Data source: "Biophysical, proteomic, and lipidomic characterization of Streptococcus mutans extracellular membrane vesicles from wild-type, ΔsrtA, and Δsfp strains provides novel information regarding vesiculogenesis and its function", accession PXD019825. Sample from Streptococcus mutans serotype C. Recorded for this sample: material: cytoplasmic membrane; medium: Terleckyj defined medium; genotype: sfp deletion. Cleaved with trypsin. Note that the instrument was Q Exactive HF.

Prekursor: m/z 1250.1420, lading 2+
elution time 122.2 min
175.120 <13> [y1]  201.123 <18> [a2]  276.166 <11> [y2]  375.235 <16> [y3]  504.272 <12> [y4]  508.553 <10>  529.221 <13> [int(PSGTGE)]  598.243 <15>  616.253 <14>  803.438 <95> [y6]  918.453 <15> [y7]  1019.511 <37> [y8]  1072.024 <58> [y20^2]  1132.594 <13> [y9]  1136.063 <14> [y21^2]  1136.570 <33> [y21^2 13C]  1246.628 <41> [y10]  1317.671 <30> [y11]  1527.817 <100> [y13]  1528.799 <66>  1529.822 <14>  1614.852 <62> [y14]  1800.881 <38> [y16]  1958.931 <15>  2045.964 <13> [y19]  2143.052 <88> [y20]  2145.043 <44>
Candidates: {"DIKPSGTGESPLANLTDWLEVTR": 0.99}
Formula: C109H175N29O38
Precursor error: +1.7 ppm
Bond coverage: 16 of 22
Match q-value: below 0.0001
Protein match: Leucine--tRNA ligase (leuS, Q8DS85)
Residues: 456-478